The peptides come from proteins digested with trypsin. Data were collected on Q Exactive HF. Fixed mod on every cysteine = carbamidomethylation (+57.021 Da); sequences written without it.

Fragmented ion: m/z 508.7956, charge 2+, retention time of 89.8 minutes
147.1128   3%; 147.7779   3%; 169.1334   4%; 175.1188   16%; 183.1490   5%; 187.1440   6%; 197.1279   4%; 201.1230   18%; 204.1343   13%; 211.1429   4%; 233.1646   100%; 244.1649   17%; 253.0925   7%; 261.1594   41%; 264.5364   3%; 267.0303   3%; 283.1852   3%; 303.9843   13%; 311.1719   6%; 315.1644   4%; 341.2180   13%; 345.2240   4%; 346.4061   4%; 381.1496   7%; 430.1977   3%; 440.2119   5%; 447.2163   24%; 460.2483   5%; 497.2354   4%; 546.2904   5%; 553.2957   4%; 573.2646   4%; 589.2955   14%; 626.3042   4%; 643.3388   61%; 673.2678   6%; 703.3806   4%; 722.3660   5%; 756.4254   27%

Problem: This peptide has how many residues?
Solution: A total of 9 residues.

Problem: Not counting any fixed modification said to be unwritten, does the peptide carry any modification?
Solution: No modifications to list.

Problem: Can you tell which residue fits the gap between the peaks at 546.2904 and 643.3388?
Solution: The step is 97.0484; proline (P) has residue mass 97.0528 and matches it.

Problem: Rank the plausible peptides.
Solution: FILPVNEGK, probability 0.99

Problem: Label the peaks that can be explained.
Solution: 147.11 = y1, 169.13 = internal-PV-28, 183.15 = internal-LP-28, 197.13 = internal-PV, 204.13 = y2, 211.14 = internal-LP, 233.16 = a2, 261.16 = b2, 311.17 = internal-PVN, 315.16 = y3-18, 430.20 = y4-17, 440.21 = internal-PVNE, 447.22 = y4, 497.24 = internal-PVNEG, 546.29 = y5, 643.34 = y6, 756.43 = y7

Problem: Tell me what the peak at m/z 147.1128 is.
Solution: m/z 147.1128: y1, the last residue (K), charge 1+.

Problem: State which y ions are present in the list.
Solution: y1, y2, y4, y5, y6 and y7.